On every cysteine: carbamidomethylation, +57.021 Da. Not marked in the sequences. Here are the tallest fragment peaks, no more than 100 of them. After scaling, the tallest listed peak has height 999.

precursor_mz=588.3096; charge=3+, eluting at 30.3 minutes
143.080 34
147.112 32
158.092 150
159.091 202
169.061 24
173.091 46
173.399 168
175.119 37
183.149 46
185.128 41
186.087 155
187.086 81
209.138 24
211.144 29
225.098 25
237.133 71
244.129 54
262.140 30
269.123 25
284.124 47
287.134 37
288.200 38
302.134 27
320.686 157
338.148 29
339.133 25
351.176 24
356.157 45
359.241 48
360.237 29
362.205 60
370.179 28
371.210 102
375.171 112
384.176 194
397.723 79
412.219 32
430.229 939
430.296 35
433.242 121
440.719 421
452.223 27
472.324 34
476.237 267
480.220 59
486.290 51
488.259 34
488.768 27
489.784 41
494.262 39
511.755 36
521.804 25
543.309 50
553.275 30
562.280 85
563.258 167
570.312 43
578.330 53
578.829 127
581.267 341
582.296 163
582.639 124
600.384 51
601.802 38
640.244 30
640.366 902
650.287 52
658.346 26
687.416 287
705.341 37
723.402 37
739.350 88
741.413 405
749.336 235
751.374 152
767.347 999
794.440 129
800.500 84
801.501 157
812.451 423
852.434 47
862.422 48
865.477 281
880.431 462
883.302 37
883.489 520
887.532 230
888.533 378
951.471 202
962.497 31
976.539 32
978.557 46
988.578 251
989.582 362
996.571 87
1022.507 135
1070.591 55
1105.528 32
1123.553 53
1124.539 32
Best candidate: HVNETWLAATPIPADK [99%]
Molecular formula: C80H123N21O24 | Mass error: +1.1 ppm | Explained intensity: 71% | Bond coverage: 13 of 15 | Neutral mass: 1761.907 Da | Order not shown by the fragments: H1-V2, P13-A14
Peak annotations: b6 = 767.347, y4 = 430.229, y6 = 640.366, y9 = 883.489, b7 = 880.431, y8 = 812.451, b7^2 = 440.719, y7 = 741.413, b5 = 581.267, y9-18 = 865.477, b8^2 = 476.237, b6-18 = 749.336, b8 = 951.471, W immonium = 159.091, b6^2 = 384.176, b5-18 = 563.258, y6^2 = 320.686, b9 = 1022.507, y8-18 = 794.440, parent-17^3 = 582.639, y9-18^2 = 433.242, b6-18^2 = 375.171, y7^2 = 371.210, a6 = 739.350, y10 = 996.571, b10^2 = 562.280, y8-18^2 = 397.723, b2 = 237.133, y7-18^2 = 362.205, b4 = 480.220, y2-18 = 244.129, b10 = 1123.553, y5 = 543.309, b7-18 = 862.422, a7 = 852.434, PAD internal = 284.124, AT internal = 173.091, PI-28 internal = 183.149, y10-18 = 978.557, y10-18^2 = 489.784, LA internal = 185.128, PIPAD internal = 494.262, b11-18^2 = 601.802, y7-18 = 723.402, b9^2 = 511.755, AA internal = 143.080, y4-18 = 412.219, y1 = 147.112, y2 = 262.140, b10-18^2 = 553.275, PI internal = 211.144, a4 = 452.223, b12-18^2 = 658.346, b3 = 351.176, a2 = 209.138
Probable co-eluting peptide: NATSLSQLALR (2+, m/z 587.33): y1 = 175.119, b2 = 186.087, b3 = 287.134, y2 = 288.200, y3 = 359.241, y4 = 472.324, y5 = 600.384, y6 = 687.416, y7 = 800.500, y8 = 887.532, y9 = 988.578

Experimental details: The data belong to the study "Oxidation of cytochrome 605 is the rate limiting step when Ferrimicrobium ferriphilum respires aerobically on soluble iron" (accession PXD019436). The sample originates from Ferrimicrobium acidiphilum DSM 19497. Recorded for this sample: run type: fraction series; strain: DSM 19497; material: cells; fraction: basic reverse phase fraction 10. The sample was digested using trypsin. How were the spectra acquired? On Orbitrap Fusion, using HCD.